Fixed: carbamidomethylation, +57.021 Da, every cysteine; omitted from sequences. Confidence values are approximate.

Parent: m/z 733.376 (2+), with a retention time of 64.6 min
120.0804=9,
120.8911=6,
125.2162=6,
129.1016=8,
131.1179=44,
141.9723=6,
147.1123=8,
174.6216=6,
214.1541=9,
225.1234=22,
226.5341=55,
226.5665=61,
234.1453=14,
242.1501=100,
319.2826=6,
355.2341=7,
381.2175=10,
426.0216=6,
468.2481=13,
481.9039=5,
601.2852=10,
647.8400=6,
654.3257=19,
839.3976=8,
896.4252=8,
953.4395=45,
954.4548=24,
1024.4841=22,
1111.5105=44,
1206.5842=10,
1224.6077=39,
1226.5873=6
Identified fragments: 147.1123 y(1) +K; 234.1453 y(2) +S; 381.2175 y(3) +F; 468.2481 y(4) +S; 654.3257 y(5) +W; 839.3976 y(7) +GQ; 896.4252 y(8) +G; 953.4395 y(9) +G; 1024.4841 y(10) +A; 1111.5105 y(11) +S; 1224.6077 y(12) +L; 242.1501 b(2) +LQ; 355.2341 b(3) +L; 129.1016 y(1)-H2O; 1206.5842 y(12)-H2O; 225.1234 b(2)-NH3; 214.1541 a(2); 120.0804 F immonium
Plausible peptides:
  LQLSAGGGQWSFSK [0.99]
Formula: C66H100N18O20; Explained intensity: 61%; Bonds covered: 11 of 13; From protein: Fumarylacetoacetase-like C-terminal domain-containing protein (FOMPIDRAFT_1024504, S8E5Y2); Location: 176-189

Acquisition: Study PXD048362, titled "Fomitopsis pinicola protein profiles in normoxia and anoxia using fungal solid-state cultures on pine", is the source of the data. Derived from Fomitopsis pinicola. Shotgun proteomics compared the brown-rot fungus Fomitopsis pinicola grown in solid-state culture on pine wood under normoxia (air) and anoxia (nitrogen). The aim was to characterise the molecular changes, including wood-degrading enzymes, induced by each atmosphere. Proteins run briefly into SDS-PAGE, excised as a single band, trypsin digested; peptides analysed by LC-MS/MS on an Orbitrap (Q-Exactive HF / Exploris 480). The peptides result from digestion with trypsin. The mass spectrometer was Orbitrap Exploris 480.